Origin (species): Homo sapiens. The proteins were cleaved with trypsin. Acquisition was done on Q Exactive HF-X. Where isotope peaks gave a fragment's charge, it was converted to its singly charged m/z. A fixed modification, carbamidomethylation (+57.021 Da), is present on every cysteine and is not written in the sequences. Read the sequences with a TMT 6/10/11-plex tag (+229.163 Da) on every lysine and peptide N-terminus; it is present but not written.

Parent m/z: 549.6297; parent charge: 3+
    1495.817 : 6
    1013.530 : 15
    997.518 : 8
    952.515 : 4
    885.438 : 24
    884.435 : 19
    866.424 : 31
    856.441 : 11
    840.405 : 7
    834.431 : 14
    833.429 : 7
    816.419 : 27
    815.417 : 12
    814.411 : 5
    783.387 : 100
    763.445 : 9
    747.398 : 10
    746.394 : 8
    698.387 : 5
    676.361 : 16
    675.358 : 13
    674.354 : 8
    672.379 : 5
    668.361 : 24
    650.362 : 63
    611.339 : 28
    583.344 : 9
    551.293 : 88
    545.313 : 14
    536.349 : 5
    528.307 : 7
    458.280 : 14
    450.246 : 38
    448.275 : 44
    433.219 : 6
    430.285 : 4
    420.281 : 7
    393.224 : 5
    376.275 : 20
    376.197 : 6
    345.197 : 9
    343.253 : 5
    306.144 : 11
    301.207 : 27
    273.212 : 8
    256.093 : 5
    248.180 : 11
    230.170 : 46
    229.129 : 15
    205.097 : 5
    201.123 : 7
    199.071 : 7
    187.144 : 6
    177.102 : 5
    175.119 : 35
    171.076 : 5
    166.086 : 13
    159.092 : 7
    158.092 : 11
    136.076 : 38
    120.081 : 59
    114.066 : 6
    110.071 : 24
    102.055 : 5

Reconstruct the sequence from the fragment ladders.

For the precursor at m/z 549.6297 in charge state 3+, the neutral mass is 1645.867 Da.

y series, C-terminal residue first, counted from water plus a proton (19.018):
y1 175.119: +156.101 = R
y3 393.224: +218.105 = maybe A + F; order not shown
y4 450.246: +57.022 = G
y5 551.293: +101.047 = T
y6 650.362: +99.069 = V
y7 763.445: +113.083 = L/I
Last y ion to MH+: 883.43 = an unassigned stretch

We read the b series from the N-terminus, starting from a proton (1.007):
b1 301.207: +300.200 = A with the terminal +229.16
b2 448.275: +147.068 = F
b3 611.339: +163.064 = Y
b4 668.361: +57.022 = G
b5 783.387: +115.026 = D
b6 884.435: +101.048 = T
b7 997.518: +113.083 = L/I

These singly charged ions give only part of the sequence: AFYGDTLVTG<gap 218.105>R. L = Leu or Ile.

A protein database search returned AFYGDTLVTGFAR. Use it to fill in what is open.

FA accounts for the 218.105 gap (calc. 218.106).
Total: 1645.867 Da calculated, 1645.867 Da from the precursor.

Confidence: 0.99
Annotation:
y1 175.119
y3 393.224
y4 450.246
y5 551.293
y6 650.362
y7 763.445
b1 301.207
b2 448.275
b3 611.339
b4 668.361
b5 783.387
b6 884.435
b7 997.518
y1-17 158.092
y2-17 229.129
y3-17 376.197
y4-17 433.219
b6-18 866.424
a1 273.212
a2 420.281
a3 583.344
a6 856.441
int GF-28 177.102
int VT 201.123
int GF 205.097
int TGF 306.144
imm F 120.081
imm Y 136.076
tag ion 230.170